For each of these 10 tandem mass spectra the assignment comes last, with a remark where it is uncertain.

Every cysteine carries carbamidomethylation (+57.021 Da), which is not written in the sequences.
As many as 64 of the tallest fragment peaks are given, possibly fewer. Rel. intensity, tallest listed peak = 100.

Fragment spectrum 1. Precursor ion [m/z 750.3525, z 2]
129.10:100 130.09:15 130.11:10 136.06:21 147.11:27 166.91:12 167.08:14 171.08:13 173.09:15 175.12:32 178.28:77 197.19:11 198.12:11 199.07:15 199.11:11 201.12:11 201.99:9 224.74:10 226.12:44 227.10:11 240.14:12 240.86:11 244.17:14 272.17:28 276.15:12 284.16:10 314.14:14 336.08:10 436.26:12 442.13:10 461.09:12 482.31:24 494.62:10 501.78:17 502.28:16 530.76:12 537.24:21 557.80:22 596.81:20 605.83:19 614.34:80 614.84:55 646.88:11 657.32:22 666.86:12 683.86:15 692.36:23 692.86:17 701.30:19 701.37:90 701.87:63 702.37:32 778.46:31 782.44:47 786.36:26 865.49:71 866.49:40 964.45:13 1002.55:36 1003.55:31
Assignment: SSPQHS[Phospho]LSNPLPR, 75%; else SSPQHSLS[Phospho]NPLPR, 25%
Identified fragments for the first candidate:
y4+ 482.31
b5+ 537.24
y8-H3PO4+ 865.49
y9-H3PO4+ 1002.55
a2+ 147.11
a3+ 244.17
y1+ or b2+ 175.12
b3+ or y2+ 272.17
b12-H3PO4++ or y11-H3PO4++ 614.34
prec-H3PO4++ 701.37
y8-H3PO4+ iso1 866.49

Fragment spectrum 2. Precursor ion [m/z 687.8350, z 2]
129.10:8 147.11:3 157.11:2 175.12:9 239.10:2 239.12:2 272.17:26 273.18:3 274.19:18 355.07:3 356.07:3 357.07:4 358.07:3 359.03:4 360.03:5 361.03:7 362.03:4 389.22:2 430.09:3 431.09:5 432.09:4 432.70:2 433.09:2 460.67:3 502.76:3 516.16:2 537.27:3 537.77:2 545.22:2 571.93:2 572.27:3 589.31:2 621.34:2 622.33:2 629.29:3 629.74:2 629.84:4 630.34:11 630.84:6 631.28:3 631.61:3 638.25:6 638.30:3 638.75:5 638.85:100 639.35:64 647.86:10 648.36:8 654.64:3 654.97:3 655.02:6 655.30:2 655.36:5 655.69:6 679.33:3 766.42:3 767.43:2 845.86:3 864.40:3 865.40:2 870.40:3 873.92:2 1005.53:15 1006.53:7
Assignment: RGLLS[Phospho]NHTGSPR, 65%; else RGLLSNHTGS[Phospho]PR, 20%; else RGLLSNHT[Phospho]GSPR, 10%
Identified fragments for the first candidate:
y1+ 175.12
y2+ 272.17
y1-H2O+ 157.11
b5-H2O+ 589.31
b10-H3PO4+ 1005.53
a1+ 129.10
prec-H3PO4++ 638.85
b10-H3PO4+ iso1 1006.53

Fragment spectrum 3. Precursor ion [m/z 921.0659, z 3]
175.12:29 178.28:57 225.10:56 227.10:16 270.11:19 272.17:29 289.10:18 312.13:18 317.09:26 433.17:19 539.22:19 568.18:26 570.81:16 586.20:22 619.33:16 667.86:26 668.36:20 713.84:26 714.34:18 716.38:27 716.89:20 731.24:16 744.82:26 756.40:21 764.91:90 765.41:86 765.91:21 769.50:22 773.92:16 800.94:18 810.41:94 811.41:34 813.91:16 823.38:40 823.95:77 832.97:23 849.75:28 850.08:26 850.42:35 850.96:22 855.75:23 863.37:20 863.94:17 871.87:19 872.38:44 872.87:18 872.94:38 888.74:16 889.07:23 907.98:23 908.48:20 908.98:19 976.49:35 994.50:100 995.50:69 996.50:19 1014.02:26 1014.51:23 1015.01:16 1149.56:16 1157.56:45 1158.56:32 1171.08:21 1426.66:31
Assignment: SHSGTS[Phospho]PDNTAPPPPPPRPQPS[Phospho]HSR, 45%; else SHSGTS[Phospho]PDNTAPPPPPPRPQPSHS[Phospho]R, 30%; else SHSGT[Phospho]SPDNTAPPPPPPRPQPS[Phospho]HSR, 10%; else SHSGT[Phospho]SPDNTAPPPPPPRPQPSHS[Phospho]R, 5%
Identified fragments for the first candidate:
y1+ 175.12
y12++ 716.89
y13++ 765.41
y14++ 813.91
y15++ 849.75
y18++ 1014.51
b2+ 225.10
b3+ 312.13
b14+ 1426.66
b24+++ 863.37
y17-H3PO4++ 907.98
b6-H3PO4+ 539.22
b6-H3PO4++ 270.11
b9-H3PO4++ 433.17
b17-H3PO4++ 810.41
b17-H2O++ 850.42
b11++ or b12-H3PO4++ 568.18
y12-H3PO4++ or b20-H3PO4+++ 667.86
y13-H3PO4++ or b7-H2O+ 716.38
y20+++ or y14-H3PO4++ 764.91

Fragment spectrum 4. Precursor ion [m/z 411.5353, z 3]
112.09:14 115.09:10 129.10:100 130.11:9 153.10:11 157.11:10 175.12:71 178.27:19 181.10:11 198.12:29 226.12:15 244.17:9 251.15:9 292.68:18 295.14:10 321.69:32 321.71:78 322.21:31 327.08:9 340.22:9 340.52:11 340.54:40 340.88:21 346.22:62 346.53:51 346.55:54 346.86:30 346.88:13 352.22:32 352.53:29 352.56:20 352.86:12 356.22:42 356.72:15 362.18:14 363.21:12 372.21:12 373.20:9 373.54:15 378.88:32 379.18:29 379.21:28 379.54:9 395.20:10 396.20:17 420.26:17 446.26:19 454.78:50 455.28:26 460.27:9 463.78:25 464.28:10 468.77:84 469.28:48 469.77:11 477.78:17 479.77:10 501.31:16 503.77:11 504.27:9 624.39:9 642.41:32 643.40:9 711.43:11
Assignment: KS[Phospho]KS[Phospho]PTLRR, 99%
Modified residues: phosphorylation on S2 and phosphorylation on S4; Error: +0.1 ppm; Bonds covered: 4 of 8; Order not shown by the fragments: K1-S2, K3-S4, P5-T6, L7-R8
Identified fragments:
y1+ 175.12
y5+ 642.41
y5++ 321.71
y7++ 469.28
b6++ 395.20
y6-H3PO4++ 356.22
b6-H3PO4++ 346.22
b2-H3PO4+ or b4+++ 198.12
a3+ or y6-H2O++ 396.20
prec-H3PO4+++ 378.88
y5+ iso1 643.40

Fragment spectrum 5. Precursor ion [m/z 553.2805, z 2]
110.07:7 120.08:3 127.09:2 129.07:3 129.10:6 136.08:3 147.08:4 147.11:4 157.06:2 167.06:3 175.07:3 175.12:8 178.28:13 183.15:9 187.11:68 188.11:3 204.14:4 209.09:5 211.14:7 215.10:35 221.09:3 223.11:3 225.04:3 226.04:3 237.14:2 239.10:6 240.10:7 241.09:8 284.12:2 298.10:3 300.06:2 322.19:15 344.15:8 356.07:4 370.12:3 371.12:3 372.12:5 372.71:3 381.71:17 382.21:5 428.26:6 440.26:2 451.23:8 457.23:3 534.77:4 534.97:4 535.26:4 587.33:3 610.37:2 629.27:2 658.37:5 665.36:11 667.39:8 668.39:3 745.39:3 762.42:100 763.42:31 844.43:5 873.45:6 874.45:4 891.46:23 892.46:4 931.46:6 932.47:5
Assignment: TS[Phospho]PQRLPAR, 50%; else T[Phospho]SPQRLPAR, 30%
Identified fragments for the first candidate:
y1+ 175.12
b8+ 931.46
b6-H3PO4+ 665.36
b6-H2O+ 745.39
b7-H3PO4+ 762.42
b7-H3PO4++ 381.71
a2+ 241.09

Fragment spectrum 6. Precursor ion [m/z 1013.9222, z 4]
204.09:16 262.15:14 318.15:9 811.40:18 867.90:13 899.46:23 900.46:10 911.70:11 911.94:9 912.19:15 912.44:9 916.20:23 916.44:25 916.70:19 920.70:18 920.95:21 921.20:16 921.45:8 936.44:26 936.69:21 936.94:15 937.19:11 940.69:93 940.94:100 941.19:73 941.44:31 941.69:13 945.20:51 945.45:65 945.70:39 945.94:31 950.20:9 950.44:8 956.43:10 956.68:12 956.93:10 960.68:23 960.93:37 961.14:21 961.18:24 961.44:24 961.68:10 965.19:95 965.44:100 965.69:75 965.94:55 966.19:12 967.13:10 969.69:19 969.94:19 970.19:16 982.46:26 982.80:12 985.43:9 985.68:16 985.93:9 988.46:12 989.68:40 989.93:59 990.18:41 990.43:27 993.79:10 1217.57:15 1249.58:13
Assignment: unknown

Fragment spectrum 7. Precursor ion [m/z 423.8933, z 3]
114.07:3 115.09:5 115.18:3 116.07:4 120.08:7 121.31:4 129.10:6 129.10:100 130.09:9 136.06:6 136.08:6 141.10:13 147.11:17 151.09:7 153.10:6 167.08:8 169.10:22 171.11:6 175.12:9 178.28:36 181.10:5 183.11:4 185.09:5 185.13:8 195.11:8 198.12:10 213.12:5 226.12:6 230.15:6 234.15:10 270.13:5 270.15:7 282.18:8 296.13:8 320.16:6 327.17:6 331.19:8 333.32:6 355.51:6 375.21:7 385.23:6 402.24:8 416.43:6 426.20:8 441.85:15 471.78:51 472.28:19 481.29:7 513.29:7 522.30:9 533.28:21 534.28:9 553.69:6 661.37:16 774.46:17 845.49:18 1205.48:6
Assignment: KTPALKMS[Phospho]VSK, 95%; else KTPALKMSVS[Phospho]K, 5%
Modified residues: phosphorylation on S8; Error: +1.3 ppm; Bonds covered: 6 of 10; Order not shown by the fragments: K1-T2, A4-K6, M7-S8
Identified fragments for the first candidate:
y1+ 147.11
y2+ 234.15
y3+ 333.32
y3++ 167.08
y8++ 472.28
b2+ 230.15
b3+ 327.17
b6++ 320.16
y1-H2O+ 129.10
y4-H3PO4+ 402.24
y5-H3PO4+ 533.28
y6-H3PO4+ 661.37
y6-H3PO4++ 331.19
y7-H3PO4+ 774.46
y8-H3PO4+ 845.49
y10-H3PO4++ 522.30
b2-NH3+ 213.12
b10-H3PO4++ 513.29
y5-H3PO4+ iso1 534.28

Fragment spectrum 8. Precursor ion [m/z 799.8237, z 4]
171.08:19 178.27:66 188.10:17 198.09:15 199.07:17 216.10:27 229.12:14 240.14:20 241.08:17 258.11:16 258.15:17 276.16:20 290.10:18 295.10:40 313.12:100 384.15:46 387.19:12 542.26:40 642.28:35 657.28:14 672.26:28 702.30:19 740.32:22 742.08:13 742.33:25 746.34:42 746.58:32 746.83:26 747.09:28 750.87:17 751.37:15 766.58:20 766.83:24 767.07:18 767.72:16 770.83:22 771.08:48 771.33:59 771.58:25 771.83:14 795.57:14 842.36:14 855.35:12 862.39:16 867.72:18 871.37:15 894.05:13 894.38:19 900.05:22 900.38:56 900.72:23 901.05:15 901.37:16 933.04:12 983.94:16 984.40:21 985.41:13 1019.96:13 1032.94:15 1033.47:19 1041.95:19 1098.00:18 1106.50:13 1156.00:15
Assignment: QSNASS[Phospho]DVEVEEKETSVSKEDT[Phospho]DHEEK, 25%; else QSNAS[Phospho]SDVEVEEKETSVSKEDT[Phospho]DHEEK, 20%; else QSNASSDVEVEEKETSVS[Phospho]KEDT[Phospho]DHEEK, 10%; else QSNASS[Phospho]DVEVEEKETSVS[Phospho]KEDTDHEEK, 10%
Identified fragments for the first candidate:
y2+ 276.16
y4+ 542.26
y5+ 657.28
y23+++ 933.04
b2+ 216.10
y2-H2O+ 258.15
y3-H2O+ 387.19
y6-H3PO4+ 740.32
y7-H3PO4+ 855.35
y8-H3PO4+ 984.40
b2-H2O+ 198.09
b2-NH3+ 199.07
b3-NH3+ 313.12
b4-NH3+ 384.15
b7-H3PO4+ 672.26
b8-H3PO4+ 771.33
a2+ 188.10
prec-H2O++++ 795.57
y8-H3PO4+ iso1 985.41

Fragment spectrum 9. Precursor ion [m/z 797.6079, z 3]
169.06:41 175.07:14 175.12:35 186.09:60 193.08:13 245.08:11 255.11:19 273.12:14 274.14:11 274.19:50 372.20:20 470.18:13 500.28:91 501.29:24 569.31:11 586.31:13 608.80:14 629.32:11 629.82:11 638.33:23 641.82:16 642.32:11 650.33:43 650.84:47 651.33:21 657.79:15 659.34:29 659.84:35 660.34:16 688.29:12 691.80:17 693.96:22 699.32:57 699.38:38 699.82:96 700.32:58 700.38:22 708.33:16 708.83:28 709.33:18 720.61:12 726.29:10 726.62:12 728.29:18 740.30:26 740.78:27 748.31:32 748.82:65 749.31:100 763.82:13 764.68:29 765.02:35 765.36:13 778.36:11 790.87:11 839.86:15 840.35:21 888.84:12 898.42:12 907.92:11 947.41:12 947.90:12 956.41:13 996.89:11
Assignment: GQSQTS[Phospho]PDHRS[Phospho]DTS[Phospho]S[Phospho]PEVR, 35%; else GQSQTS[Phospho]PDHRSDT[Phospho]S[Phospho]S[Phospho]PEVR, 20%; else GQSQTS[Phospho]PDHRS[Phospho]DT[Phospho]SS[Phospho]PEVR, 15%; else GQSQT[Phospho]SPDHRS[Phospho]DTS[Phospho]S[Phospho]PEVR, 5%
Identified fragments for the first candidate:
y1+ 175.12
y2+ 274.19
y4+ 500.28
b2+ 186.09
b3+ 273.12
y5-H3PO4+ 569.31
y10-H3PO4++ 638.33
b2-NH3+ 169.06
b3-H2O+ 255.11
b7-H2O+ 748.31
a3+ 245.08
prec-H3PO4+++ 765.02
y4+ iso1 501.29

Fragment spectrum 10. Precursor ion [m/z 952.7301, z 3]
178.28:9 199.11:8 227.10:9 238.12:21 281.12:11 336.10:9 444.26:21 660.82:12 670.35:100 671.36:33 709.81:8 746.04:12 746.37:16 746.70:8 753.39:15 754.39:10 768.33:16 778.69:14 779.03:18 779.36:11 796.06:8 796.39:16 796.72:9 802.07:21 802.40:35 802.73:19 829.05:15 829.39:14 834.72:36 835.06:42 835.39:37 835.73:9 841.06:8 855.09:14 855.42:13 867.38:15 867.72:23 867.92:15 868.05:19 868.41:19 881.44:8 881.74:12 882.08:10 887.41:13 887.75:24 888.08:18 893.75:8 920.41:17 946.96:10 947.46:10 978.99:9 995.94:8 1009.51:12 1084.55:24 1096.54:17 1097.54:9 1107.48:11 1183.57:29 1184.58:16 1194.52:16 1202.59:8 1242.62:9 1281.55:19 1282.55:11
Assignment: not identified

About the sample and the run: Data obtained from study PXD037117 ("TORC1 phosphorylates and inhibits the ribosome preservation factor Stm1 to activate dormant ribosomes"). Species in the dataset: Saccharomyces cerevisiae and Homo sapiens. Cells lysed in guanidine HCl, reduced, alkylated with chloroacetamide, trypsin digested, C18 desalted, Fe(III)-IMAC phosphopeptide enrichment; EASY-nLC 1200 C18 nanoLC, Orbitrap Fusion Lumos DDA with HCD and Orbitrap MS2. These spectra were measured on Orbitrap Fusion Lumos. Fragment tolerance: 0.5 m/z.